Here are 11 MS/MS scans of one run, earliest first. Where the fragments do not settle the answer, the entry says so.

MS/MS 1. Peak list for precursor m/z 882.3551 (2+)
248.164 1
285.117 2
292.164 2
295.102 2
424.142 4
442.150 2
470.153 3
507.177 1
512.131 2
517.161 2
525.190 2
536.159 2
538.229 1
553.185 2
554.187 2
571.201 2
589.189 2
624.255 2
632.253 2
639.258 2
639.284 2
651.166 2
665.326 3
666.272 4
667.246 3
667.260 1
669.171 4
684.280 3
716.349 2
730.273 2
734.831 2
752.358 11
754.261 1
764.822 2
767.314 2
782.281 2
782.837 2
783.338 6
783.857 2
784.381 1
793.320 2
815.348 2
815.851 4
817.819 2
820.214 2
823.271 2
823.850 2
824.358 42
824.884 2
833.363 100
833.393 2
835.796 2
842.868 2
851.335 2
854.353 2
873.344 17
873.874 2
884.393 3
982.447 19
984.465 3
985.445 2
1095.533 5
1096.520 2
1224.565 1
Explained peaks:
665.326: y5
752.358: y6
982.447: y8
1095.533: y9
1224.565: y10
817.819: y13 2+
669.171: b5
442.150: b4-H3PO4
571.201: b5-H3PO4
651.166: b5-H2O
684.280: b6-H3PO4
833.363: precursor-H3PO4 2+
873.344: precursor-H2O 2+
Best hit: ES[Phospho]NEELTESC[Carbamidomethyl]ETKK 90%
Molecular formula: C66H111N18O34PS
Intensity explained: 54%
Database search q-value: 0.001
Source protein: Kininogen-1 (KNG1, P01042)
Measured neutral mass: 1762.696 Da

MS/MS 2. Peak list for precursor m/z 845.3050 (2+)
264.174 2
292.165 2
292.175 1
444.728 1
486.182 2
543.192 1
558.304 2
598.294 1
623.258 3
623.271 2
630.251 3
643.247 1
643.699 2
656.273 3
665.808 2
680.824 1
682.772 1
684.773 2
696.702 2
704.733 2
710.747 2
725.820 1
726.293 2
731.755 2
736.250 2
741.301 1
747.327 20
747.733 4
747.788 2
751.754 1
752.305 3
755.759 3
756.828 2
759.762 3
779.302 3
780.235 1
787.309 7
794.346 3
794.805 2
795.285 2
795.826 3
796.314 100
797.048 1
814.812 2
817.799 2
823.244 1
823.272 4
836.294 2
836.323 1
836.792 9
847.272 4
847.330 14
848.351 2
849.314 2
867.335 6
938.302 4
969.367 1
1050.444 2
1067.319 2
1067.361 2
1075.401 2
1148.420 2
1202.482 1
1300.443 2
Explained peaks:
543.192: y5
656.273: y6
823.272: y7
938.302: y8
1067.361: y9
292.165: b2
623.271: b5
752.305: b6
867.335: b7
558.304: y6-H3PO4
969.367: y9-H3PO4
1300.443: y12-H3PO4
849.314: b7-H2O
264.174: a2
796.314: precursor-H3PO4 2+
836.294: precursor-H2O 2+
836.792: precursor-NH3 2+
Best hit: KYESDEDS[Phospho]LGSS[Phospho]GR 50%; or KYESDEDS[Phospho]LGS[Phospho]SGR 40%
Positional isomers that this scan does not fully resolve.
Source protein: Eukaryotic elongation factor 2 kinase (EEF2K, O00418)
Measured neutral mass: 1688.595 Da

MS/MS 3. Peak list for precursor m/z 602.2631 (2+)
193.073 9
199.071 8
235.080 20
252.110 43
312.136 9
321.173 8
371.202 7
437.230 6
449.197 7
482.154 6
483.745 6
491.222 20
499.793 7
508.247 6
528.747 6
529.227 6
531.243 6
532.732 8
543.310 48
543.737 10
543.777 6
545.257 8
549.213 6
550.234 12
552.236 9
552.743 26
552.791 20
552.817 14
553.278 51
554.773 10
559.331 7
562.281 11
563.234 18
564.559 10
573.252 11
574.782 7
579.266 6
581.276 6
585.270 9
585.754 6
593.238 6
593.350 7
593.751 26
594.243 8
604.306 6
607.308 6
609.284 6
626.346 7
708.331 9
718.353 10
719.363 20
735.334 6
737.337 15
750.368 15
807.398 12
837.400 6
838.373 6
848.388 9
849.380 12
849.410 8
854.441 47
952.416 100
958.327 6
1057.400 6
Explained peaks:
543.310: y5
952.416: y8
252.110: b2
1057.400: b9
626.346: y6-H3PO4
854.441: y8-H3PO4
235.080: b2-NH3
563.234: b5-H3PO4
321.173: a3
553.278: precursor-H3PO4 2+
593.751: precursor-NH3 2+
Best hit: NHPMT[Phospho]PEAVK 90%
Molecular formula: C48H79N14O18PS
Intensity explained: 44%
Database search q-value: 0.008
Source protein: Peroxisomal multifunctional enzyme type 2 (HSD17B4, P51659)
Measured neutral mass: 1202.512 Da

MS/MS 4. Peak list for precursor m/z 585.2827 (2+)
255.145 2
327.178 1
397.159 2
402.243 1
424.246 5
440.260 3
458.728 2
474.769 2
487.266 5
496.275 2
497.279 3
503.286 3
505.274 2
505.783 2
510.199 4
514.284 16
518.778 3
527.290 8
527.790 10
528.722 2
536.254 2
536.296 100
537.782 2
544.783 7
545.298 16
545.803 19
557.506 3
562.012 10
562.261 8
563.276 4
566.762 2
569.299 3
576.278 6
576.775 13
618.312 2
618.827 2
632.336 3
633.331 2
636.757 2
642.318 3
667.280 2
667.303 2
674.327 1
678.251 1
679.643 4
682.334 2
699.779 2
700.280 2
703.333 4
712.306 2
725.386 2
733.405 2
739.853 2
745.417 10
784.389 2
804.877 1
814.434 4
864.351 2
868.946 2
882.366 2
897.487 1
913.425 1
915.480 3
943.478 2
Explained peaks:
402.243: y3
503.286: y4
632.336: y5
745.417: y6
667.280: b5
882.366: b7
814.434: y7-H3PO4
915.480: y8-H3PO4
327.178: b3-H3PO4
440.260: b4-H3PO4
569.299: b5-H3PO4
784.389: b7-H3PO4
864.351: b7-H2O
897.487: b8-H3PO4
397.159: a3
536.296: precursor-H3PO4 2+
576.278: precursor-H2O 2+
576.775: precursor-NH3 2+
Best hit: RTS[Phospho]IETNIR 90%; or RT[Phospho]SIETNIR 10%
Positional isomers that this scan does not fully resolve.
Molecular formula: C44H81N16O19P
Intensity explained: 47%
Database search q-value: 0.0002
Measured neutral mass: 1168.551 Da

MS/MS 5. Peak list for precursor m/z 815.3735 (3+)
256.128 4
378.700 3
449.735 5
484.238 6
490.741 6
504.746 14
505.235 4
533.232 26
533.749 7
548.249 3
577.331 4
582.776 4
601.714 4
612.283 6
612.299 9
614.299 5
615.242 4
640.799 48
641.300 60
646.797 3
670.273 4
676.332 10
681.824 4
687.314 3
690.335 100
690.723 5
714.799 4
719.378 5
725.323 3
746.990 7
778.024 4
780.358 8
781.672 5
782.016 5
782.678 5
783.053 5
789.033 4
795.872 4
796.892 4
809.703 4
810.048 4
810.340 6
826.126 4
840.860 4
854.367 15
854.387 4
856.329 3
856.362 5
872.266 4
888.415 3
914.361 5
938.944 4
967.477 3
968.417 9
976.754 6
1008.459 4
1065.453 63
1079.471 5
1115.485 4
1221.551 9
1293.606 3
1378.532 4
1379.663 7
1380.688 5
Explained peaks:
670.273: y6
854.367: y8
968.417: y9
1065.453: y10
533.232: y10 2+
582.776: y11 2+
1221.551: y12
646.797: y13 2+
504.746: b9 2+
612.299: b12 2+
640.799: b13 2+
1379.663: b14
690.335: b14 2+
795.872: b16 2+
378.700: y8-H3PO4 2+
967.477: y10-H3PO4
484.238: y10-H3PO4 2+
681.824: b14-NH3 2+
809.703: precursor-NH3 3+
641.300: b13 2+ 13C
Best hit: REHASIDAQSGAGVPNPSTSAS[Phospho]PK 55%; or REHASIDAQSGAGVPNPSTS[Phospho]ASPK 20%; or REHASIDAQSGAGVPNPST[Phospho]SASPK 10%; or REHASIDAQSGAGVPNPS[Phospho]TSASPK 5%
Positional isomers that this scan does not fully resolve.
Source protein: NAD-dependent protein deacetylase sirtuin-2 (SIRT2, Q8IXJ6)
Measured neutral mass: 2443.099 Da

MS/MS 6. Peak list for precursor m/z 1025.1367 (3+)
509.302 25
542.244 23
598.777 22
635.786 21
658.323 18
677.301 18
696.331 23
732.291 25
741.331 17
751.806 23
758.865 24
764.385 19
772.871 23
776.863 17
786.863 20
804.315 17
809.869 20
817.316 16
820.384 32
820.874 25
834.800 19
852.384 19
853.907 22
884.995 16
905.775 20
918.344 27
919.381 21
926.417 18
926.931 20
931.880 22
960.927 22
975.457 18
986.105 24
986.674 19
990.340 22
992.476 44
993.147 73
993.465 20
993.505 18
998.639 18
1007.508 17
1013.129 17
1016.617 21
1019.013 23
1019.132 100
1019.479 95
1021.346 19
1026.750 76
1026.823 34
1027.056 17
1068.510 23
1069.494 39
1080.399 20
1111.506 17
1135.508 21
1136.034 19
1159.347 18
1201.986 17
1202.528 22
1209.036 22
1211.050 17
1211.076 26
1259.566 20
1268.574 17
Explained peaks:
509.302: y5
598.777: y10 2+
820.384: y15 2+
975.457: y18 2+
1111.506: y22 2+
1211.076: y24 2+
1268.574: y25 2+
852.384: b8
809.869: b17 2+
1135.508: b23 2+
1019.013: y21-H3PO4 2+
1202.528: y24-NH3 2+
1259.566: y25-H2O 2+
992.476: precursor-H3PO4 3+
1019.132: precursor-H2O 3+
1019.479: precursor-NH3 3+
Best hit: EHASIDAQSGAGVPNPSTSAS[Phospho]PKKS[Phospho]PPPAK 60%; or EHASIDAQSGAGVPNPSTS[Phospho]ASPKKS[Phospho]PPPAK 5%; or EHASIDAQSGAGVPNPS[Phospho]TSASPKKS[Phospho]PPPAK 5%
Positional isomers that this scan does not fully resolve.
Measured neutral mass: 3072.388 Da

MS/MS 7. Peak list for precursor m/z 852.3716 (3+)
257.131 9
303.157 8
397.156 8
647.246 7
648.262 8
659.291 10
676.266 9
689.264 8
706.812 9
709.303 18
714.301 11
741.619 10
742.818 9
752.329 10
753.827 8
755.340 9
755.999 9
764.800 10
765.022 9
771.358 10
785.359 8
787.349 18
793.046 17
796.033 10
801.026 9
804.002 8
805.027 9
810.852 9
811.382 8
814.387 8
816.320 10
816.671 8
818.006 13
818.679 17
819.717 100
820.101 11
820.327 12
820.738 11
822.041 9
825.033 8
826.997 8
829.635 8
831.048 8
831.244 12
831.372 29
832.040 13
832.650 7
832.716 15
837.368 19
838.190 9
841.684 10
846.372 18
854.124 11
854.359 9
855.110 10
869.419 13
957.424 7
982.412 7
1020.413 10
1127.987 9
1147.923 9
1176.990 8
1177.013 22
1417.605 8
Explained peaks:
837.368: y7
1417.605: y12
709.303: y12 2+
787.349: y13 2+
982.412: b9
820.327: y7-NH3
957.424: y17-H3PO4 2+
819.717: precursor-H3PO4 3+
831.048: precursor-CH4SO 3+
846.372: precursor-H2O 3+
Best hit: GMIIEHEGDRPSS[Phospho]KTEIEM[Oxidation]DGK 30%; or GMIIEHEGDRPS[Phospho]SKTEIEM[Oxidation]DGK 15%; or GMIIEHEGDRPSSKT[Phospho]EIEM[Oxidation]DGK 15%
Positional isomers that this scan does not fully resolve.
Measured neutral mass: 2554.093 Da

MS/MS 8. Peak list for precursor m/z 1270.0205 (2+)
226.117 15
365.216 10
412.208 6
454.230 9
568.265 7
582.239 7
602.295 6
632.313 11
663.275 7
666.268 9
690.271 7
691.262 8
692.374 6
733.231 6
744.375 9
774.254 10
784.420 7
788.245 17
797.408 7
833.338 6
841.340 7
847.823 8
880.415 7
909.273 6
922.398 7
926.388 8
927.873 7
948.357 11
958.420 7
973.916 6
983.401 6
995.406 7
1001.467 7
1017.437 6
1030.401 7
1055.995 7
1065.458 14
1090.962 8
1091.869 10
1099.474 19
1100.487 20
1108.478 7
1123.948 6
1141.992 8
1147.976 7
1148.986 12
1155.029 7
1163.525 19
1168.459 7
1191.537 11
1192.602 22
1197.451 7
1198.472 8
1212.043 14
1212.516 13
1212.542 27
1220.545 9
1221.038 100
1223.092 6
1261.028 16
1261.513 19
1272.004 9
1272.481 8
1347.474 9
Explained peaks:
365.216: y3
1192.602: y12
1212.516: y22 2+
788.245: b6
1099.474: y21-H3PO4 2+
1163.525: y22-H3PO4 2+
226.117: b2-H2O
690.271: b6-H3PO4
948.357: b8-H3PO4
1221.038: precursor-H3PO4 2+
1261.028: precursor-H2O 2+
1261.513: precursor-NH3 2+
Best hit: DKS[Phospho]FDDEESVDGNRPSSAASAFK 80%; or DKSFDDEES[Phospho]VDGNRPSSAASAFK 10%
Positional isomers that this scan does not fully resolve.
Source protein: CLIP-associating protein 2 (CLASP2, O75122)
Measured neutral mass: 2538.026 Da

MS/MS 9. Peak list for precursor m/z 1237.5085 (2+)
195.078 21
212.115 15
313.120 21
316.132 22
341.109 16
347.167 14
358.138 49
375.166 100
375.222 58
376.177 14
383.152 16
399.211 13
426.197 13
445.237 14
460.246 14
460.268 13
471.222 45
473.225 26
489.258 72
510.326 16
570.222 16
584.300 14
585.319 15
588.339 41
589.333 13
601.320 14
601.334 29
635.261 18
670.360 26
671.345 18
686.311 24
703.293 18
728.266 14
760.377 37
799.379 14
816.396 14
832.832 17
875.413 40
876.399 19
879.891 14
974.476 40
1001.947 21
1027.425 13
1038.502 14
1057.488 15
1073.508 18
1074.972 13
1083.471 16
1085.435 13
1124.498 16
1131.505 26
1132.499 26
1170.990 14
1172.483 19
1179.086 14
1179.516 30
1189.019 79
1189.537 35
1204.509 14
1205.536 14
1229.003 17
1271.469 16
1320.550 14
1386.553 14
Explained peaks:
375.222: y3
489.258: y4
588.339: y5
760.377: y7
875.413: y8
974.476: y9
1204.509: y11
375.166: b3
601.334: b5
1131.505: y20-H3PO4 2+
195.078: b2-NH3
358.138: b3-NH3
471.222: b4-NH3
584.300: b5-NH3
670.360: b6-H3PO4
1057.488: b9-H3PO4
347.167: a3
1229.003: precursor-NH3 2+
Best hit: NPYLLS[Phospho]EEEDDDVDGDVNVEK 99%
Molecular formula: C100H153N24O47P
Intensity explained: 44%
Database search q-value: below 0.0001
Source protein: Ribosome quality control complex subunit NEMF (NEMF, O60524)
Measured neutral mass: 2473.002 Da

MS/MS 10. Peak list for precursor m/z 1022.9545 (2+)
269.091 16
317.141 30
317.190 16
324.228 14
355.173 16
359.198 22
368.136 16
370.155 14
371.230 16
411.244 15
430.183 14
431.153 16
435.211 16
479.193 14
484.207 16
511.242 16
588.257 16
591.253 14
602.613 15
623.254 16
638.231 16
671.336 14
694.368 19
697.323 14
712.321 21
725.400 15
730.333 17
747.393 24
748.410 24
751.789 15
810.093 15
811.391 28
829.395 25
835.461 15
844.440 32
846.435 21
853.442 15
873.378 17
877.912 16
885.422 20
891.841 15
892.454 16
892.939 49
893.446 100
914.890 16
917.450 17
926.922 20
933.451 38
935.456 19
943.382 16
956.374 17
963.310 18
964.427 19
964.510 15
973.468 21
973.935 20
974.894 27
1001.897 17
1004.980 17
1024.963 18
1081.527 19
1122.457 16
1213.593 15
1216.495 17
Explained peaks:
1216.495: y11
588.257: b7
730.333: b9
829.395: b10
712.321: b9-H2O
811.391: b10-H2O
Best hit: GTGGVDTAAVGGVFDVS[Phospho]NADR 60%
Measured neutral mass: 2043.894 Da

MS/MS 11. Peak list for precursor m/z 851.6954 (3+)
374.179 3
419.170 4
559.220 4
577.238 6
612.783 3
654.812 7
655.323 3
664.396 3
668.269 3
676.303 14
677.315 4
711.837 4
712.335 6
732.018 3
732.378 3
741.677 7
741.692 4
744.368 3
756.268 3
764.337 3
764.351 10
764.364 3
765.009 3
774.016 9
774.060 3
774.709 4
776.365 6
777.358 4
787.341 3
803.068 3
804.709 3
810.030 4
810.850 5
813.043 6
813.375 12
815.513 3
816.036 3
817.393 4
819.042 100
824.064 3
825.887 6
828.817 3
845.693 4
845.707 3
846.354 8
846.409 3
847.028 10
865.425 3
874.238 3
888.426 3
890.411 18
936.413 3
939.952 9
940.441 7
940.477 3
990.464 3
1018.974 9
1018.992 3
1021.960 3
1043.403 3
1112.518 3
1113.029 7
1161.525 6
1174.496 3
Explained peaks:
654.812: y10 2+
711.837: y11 2+
776.365: y12 2+
825.887: y13 2+
890.411: y14 2+
939.952: y15 2+
990.464: y16 2+
1018.992: y17 2+
741.677: y18 3+
817.393: y13-NH3 2+
419.170: b3-H3PO4
577.238: b5-H3PO4
676.303: b6-H3PO4
756.268: b6-H2O
819.042: precursor-H3PO4 3+
845.707: precursor-H2O 3+
712.335: y11 2+ 13C
Best hit: YS[Phospho]WGTVEVENPHHC[Carbamidomethyl]DFLNLR 90%
Molecular formula: C110H158N31O36PS
Intensity explained: 50%
Source protein: Septin-1 (SEPTIN1, Q8WYJ6)
Measured neutral mass: 2552.064 Da

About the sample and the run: Origin (species): Homo sapiens. Enzymatic digestion was performed using trypsin. Instrument used: autoflex.